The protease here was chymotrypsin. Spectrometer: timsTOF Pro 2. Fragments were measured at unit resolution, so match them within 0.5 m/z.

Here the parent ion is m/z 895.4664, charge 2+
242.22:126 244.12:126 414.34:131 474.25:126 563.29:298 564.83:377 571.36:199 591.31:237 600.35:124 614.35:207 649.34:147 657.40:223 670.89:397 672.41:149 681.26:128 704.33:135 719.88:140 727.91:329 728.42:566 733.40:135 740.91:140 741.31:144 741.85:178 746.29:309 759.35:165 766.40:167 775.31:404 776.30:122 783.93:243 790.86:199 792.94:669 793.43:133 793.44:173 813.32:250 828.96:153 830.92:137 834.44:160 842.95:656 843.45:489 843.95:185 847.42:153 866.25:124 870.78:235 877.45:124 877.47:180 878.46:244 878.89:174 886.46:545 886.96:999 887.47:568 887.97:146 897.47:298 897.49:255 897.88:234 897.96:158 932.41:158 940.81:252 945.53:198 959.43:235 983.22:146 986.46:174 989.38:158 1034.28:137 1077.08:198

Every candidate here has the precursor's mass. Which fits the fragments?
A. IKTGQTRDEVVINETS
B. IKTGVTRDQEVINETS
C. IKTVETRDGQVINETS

Candidate C. Number of matched b and y ions: 8 for A, 10 for B and 13 for C.

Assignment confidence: confident, 99%
Labelled peaks: 842.95 [b15(2+)], 886.46 [prec-H2O(2+)], 775.31 [y14(2+)], 670.89 [b12(2+)], 564.83 [b10(2+)], 727.91 [b13(2+)], 563.29 [y5], 571.36 [b5], 847.42 [y8], 672.41 [b6], 414.34 [a4], 242.22 [b2]